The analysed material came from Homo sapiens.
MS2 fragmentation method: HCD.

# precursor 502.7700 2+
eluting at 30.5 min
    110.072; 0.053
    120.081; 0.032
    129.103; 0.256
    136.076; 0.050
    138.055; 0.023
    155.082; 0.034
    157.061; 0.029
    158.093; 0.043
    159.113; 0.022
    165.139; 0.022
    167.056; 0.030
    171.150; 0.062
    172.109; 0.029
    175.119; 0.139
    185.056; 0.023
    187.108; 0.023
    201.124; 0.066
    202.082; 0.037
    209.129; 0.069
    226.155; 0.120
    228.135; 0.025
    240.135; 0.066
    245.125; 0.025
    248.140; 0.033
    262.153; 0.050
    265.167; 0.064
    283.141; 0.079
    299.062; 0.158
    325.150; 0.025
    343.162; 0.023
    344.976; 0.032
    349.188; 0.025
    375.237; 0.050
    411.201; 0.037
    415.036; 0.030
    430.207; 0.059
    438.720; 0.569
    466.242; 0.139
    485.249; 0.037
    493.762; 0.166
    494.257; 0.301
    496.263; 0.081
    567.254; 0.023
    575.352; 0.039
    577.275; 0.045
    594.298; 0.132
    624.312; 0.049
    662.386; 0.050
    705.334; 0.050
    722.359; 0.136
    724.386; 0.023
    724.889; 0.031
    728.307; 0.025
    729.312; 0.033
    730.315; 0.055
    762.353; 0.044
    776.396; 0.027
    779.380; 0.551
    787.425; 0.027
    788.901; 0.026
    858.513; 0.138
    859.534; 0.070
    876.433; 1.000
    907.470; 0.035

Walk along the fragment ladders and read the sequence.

The precursor sits at m/z 502.7700 with charge 2+, so the neutral mass is 1003.525 Da.

The y ladder begins at 19.018 (water plus a proton) and is read from the C-terminus:
y1 175.119: +156.101 = R
y2 262.153: +87.034 = S
y4 466.242: +204.089 = a gap consistent with F + G
y5 594.298: +128.056 = Q
y6 722.359: +128.061 = Q
y7 779.380: +57.021 = G
y8 876.433: +97.053 = P
Last y ion to whole peptide (MH+): 128.10 = K

Combined: KPGQQ<gap 204.089>SR. These steps give only the mass of each gap.

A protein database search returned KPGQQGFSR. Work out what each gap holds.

204.089 Da is GF, whose residues add up to 204.090.
Its calculated mass is 1003.520 Da, and the precursor gives 1003.525.

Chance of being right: 99%
Identified fragments: y8 (876.433) | y8^2 (438.720) | y7 (779.380) | precursor-NH3^2 (494.257) | precursor-H2O^2 (493.762) | y1 (175.119) | y4 (466.242) | y6 (722.359) | y5 (594.298) | b2 (226.155) | int(PGQ) (283.141) | b2-NH3 (209.129) | b3-H2O (265.167) | y8-NH3^2 (430.207) | y2 (262.153) | y6-NH3 (705.334) | y5-NH3 (577.275) | y7-NH3 (762.353) | y1-NH3 (158.093) | int(PGQQ) (411.201) | int(PG) (155.082) | Imm-F (120.081) | y2-NH3 (245.125)